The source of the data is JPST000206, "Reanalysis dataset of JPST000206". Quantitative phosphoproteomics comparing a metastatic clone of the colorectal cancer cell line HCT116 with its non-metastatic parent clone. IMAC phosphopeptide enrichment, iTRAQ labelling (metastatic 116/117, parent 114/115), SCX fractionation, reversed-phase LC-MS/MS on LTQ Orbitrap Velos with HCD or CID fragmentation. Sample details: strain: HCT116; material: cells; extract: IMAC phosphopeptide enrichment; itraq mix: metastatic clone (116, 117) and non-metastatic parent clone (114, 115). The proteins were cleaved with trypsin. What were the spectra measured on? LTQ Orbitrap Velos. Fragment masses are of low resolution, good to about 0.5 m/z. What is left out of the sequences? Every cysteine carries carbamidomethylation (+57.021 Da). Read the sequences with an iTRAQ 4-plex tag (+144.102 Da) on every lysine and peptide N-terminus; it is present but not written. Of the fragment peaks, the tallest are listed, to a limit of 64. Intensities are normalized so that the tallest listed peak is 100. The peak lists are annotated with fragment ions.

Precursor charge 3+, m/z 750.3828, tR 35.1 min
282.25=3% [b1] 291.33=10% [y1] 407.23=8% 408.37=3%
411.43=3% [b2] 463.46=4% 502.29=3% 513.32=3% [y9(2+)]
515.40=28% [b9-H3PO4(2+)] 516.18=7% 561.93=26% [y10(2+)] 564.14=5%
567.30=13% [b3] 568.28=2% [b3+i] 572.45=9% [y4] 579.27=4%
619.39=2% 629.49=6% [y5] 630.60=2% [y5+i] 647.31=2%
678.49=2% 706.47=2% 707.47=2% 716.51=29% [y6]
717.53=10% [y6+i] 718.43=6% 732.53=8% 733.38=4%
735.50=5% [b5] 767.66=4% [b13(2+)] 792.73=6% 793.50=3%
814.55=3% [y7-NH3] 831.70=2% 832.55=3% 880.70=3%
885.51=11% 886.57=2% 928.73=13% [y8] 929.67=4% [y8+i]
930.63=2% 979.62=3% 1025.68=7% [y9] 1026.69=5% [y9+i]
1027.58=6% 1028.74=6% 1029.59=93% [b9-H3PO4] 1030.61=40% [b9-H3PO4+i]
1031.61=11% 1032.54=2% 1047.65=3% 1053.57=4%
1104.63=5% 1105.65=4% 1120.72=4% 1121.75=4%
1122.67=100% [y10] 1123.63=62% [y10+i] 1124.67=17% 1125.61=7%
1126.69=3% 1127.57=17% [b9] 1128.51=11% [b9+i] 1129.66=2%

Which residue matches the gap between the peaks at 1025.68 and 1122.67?
The distance between the peaks is 96.99, which fits the residue mass of proline (P), 97.05.

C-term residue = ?
Lysine (K).

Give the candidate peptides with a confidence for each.
HERPAGPGT(+79.97)PPPDSGPLAK
Reliability: secure

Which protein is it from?
eIF-2-alpha kinase GCN2 (EIF2AK4, Q9P2K8), residues 659 to 677.

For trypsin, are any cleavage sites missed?
It has none.

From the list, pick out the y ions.
y1, y4, y5, y6, y8, y9 and y10.